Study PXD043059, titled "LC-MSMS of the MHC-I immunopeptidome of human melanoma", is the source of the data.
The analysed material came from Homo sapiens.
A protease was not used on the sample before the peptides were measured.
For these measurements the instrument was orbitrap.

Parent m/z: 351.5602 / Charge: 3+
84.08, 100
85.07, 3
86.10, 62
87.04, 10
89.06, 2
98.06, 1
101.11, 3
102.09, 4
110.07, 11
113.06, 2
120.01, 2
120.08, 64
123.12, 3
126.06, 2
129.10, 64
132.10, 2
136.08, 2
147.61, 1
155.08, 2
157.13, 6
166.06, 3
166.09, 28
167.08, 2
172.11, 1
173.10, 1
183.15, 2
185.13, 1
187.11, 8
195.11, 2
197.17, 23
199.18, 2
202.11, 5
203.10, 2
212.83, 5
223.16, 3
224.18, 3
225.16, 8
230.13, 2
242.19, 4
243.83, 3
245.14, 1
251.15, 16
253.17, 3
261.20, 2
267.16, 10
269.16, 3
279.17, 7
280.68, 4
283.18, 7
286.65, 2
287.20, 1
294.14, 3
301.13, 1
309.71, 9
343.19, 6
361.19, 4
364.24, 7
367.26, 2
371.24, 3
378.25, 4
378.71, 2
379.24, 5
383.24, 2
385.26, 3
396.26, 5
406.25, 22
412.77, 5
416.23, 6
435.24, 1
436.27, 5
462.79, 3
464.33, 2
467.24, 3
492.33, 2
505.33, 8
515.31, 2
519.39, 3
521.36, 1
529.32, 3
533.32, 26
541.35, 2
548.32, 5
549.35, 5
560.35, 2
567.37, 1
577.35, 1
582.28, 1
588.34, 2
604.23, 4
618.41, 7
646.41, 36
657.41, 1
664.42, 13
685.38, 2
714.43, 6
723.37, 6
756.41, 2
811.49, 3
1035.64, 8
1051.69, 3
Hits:
1. KLPGKIHLF (0.99)
Elemental formula: C52H85N13O10 | Error: +4.3 ppm | Backbone bonds with an ion: 8 of 8 | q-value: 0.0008 | Protein: Rho GTPase-activating protein 29 (ARHGAP29, Q52LW3) | Position in protein: 661-669 | Order taken from the database: none
Marked peaks:
mz,ion
84.08,imm(K-NH3)
120.08,imm(F)
86.10,imm(L/I)
646.41,internal PGKIHL
166.09,y1
533.32,internal PGKIH
406.25,y7²⁺
110.07,imm(H)
225.16,b2-NH3
364.24,internal IHL
279.17,y2
283.18,internal PGK
714.43,y6
416.23,y3
396.26,b4
436.27,internal GKIH
378.25,b4-H2O
242.19,b2
224.18,b2-H2O
462.79,y8²⁺
811.49,y7
529.32,y4
101.11,a1
492.33,internal KIHL
657.41,y5